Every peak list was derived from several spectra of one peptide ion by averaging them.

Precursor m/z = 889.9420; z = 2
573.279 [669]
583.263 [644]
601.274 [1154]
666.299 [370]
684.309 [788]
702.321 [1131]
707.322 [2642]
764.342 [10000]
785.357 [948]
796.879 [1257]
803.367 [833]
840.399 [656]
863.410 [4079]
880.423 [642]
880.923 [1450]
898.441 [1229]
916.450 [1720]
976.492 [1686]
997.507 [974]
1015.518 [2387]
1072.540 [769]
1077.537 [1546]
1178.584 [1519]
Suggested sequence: VSEN(deam)GLTTLVGPSSSSSR
Certainty: 90%
Formula: C72H123N21O31
Explained intensity: 97%
Order taken from the database: E3-L6, P12-R18
Annotation:
573.279 [669] "a6+"
583.263 [644] "b6-H2O+"
601.274 [1154] "b6+"
666.299 [370] "n/a"
684.309 [788] "b7-H2O+"
702.321 [1131] "b7+"
707.322 [2642] "y7+"
764.342 [10000] "y8+"
785.357 [948] "b8-H2O+"
796.879 [1257] "y16++"
803.367 [833] "b8+"
840.399 [656] "y17++"
863.410 [4079] "y9+"
880.423 [642] "n/a"
880.923 [1450] "prec-H2O++"
898.441 [1229] "b9-H2O+"
916.450 [1720] "b9+"
976.492 [1686] "y10+"
997.507 [974] "b10-H2O+"
1015.518 [2387] "b10+"
1072.540 [769] "b11+"
1077.537 [1546] "y11+"
1178.584 [1519] "y12+"

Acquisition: The sample was obtained from Zea mays. MS/MS fragmentation: CID.